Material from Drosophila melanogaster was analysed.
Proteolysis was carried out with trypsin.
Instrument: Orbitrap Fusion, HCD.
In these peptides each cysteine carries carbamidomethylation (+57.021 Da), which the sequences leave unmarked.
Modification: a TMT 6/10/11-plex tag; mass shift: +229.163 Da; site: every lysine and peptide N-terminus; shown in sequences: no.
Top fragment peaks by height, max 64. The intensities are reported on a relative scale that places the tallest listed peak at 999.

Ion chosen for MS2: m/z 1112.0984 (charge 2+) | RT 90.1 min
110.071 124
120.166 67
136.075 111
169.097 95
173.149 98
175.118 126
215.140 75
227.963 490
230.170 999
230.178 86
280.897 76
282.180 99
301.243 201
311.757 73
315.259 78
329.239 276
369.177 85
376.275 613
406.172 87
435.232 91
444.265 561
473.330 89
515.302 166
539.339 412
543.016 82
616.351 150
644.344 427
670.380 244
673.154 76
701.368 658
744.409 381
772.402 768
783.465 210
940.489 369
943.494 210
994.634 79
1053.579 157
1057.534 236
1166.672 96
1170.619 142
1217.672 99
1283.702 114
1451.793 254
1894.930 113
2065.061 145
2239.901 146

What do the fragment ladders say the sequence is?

The precursor has m/z 1112.0984 and charge 2+, which gives a neutral mass of 2222.182 Da.

y ladder as read from the C-terminus, with water plus a proton (19.018) as the base:
y1 376.275: +357.257 = K(+229.16)
y2 539.339: +163.064 = Y
y3 670.380: +131.041 = M
y4 783.465: +113.085 = L/I
y5 943.494: +160.029 = C(+57.02)
y6 1057.534: +114.040 = N
y7 1170.619: +113.085 = L/I
y8 1283.702: +113.083 = L/I
y10 1451.793: +168.091 = a gap (could be A + P, in either order)
From the final y ion to the full peptide (MH+): 771.40 = a stretch of undetermined residues

The b ladder begins at 1.007 (a proton) and is read from the N-terminus:
b1 329.239: +328.232 = V with the terminal +229.16
b2 444.265: +115.026 = D
b3 515.302: +71.037 = A
b4 644.344: +129.042 = E
b5 701.368: +57.024 = G
b6 772.402: +71.034 = A
b8 940.489: +168.087 = a gap (could be A + P, in either order)
b9 1053.579: +113.090 = L/I
b10 1166.672: +113.093 = L/I

Combined: VDAEGA{168.087}LLNCLMYK. These steps give only the mass of each gap. Any L could be I.

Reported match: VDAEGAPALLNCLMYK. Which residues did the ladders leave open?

PA accounts for the 168.087 gap (calc. 168.090).
The peptide's calculated mass is 2222.184 Da.

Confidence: 99%
Fragment annotation:
136.075  Y immonium
169.097  internal AP
230.170  intact tag
282.180  internal PAL
301.243  a_1+
329.239  b_1+
376.275  y_1+
444.265  b_2+
515.302  b_3+
539.339  y_2+
616.351  a_4+
644.344  b_4+
670.380  y_3+
701.368  b_5+
744.409  a_6+
772.402  b_6+
783.465  y_4+
940.489  b_8+
943.494  y_5+
1053.579  b_9+
1057.534  y_6+
1166.672  b_10+
1170.619  y_7+
1283.702  y_8+
1451.793  y_10+